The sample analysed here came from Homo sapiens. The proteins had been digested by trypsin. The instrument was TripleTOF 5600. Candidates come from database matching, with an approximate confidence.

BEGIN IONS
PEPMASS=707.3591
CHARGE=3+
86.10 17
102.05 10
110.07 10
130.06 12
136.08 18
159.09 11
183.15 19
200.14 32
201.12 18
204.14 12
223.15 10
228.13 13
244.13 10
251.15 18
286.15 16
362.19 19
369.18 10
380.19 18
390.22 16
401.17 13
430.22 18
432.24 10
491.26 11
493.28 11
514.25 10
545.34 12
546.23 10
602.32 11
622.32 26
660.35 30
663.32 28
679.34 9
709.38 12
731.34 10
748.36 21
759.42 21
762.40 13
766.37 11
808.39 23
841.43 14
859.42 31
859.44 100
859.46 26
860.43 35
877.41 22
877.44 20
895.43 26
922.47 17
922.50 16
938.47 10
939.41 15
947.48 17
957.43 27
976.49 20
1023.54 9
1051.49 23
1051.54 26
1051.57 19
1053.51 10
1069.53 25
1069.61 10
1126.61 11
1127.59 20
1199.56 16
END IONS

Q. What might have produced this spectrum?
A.
1. HLELEWSVGPIPVGDTWGK [good, 90%]

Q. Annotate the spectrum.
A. imm(L/I) at 86.10, imm(E) at 102.05, imm(H) at 110.07, imm(W) at 159.09, a2 at 223.15, int(SVG) at 244.13, b2 at 251.15, b3-H2O at 362.19, int(PVGD) at 369.18, b3 at 380.19, y8²⁺ at 430.22, y4 at 491.26, b4 at 493.28, b5 at 622.32, b6 at 808.39, y8-H2O at 841.43, y8 at 859.44, b7-H2O at 877.41, b7 at 895.43, b8-H2O at 976.49, b9 at 1051.54, y10-H2O at 1051.57

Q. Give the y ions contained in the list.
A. y4 and y8.

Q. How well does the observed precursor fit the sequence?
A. The m/z calculates to 707.3652, so the error is -8.7 ppm.

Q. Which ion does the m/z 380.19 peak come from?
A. m/z 380.19, ion b3, the first 3 residues (HLE), charge 1+.

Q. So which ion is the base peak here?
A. Identity of m/z 859.44: y8 - the last 8 residues (PVGDTWGK), charge 1+.